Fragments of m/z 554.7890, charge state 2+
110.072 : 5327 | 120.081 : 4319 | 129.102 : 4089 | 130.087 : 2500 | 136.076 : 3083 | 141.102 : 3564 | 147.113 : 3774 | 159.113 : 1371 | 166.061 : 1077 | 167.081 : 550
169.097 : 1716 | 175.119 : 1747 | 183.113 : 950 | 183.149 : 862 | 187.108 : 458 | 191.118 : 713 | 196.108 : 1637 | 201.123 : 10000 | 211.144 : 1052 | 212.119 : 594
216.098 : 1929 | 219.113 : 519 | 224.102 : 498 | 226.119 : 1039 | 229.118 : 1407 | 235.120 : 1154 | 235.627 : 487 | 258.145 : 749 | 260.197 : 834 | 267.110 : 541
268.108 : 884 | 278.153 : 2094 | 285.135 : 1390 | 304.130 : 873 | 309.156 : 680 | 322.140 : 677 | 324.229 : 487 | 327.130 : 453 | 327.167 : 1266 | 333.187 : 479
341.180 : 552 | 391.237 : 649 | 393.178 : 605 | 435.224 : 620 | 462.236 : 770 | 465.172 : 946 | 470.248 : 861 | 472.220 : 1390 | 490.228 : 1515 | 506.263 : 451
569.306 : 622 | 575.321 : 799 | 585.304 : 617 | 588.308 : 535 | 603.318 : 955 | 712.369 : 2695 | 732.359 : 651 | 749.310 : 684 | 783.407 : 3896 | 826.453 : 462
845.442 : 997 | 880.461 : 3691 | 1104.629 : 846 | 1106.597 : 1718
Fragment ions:
y1+ +K: 147.113
y2+ +M: 278.153
y3+ +I: 391.237
y6+ +GTY: 712.369
y7+ +A: 783.407
y8+ +P: 880.461
b2+ +DL: 229.118
y1-H2O+: 129.102
y1-NH3+: 130.087
a2+: 201.123
PAG internal: 226.119
GTY-H2O internal: 304.130
GTY internal: 322.140
PAGT internal: 327.167
AGTY internal: 393.178
GTYI internal: 435.224
PAGTY internal: 490.228
PAGTYI internal: 603.318
imm. Y: 136.076
Top candidate: DLPAGTYIMK (high)
Modifications: none; Formula: C50H81N11O15S; Explained intensity: 48%; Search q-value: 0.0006; Residues whose order the peaks leave open: D1-L2, G5-Y7

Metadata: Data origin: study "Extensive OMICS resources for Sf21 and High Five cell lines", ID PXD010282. The study's record names Spodoptera frugiperda and Trichoplusia ni. Sample details: strain: Sf21; material: cells; extract: tryptic peptides, high pH reversed-phase prefractionated; method: MaxQuant Andromeda peak list, HCD FTMS. Protein cleavage by trypsin. Charge deconvolution was applied to those fragments whose charge was readable.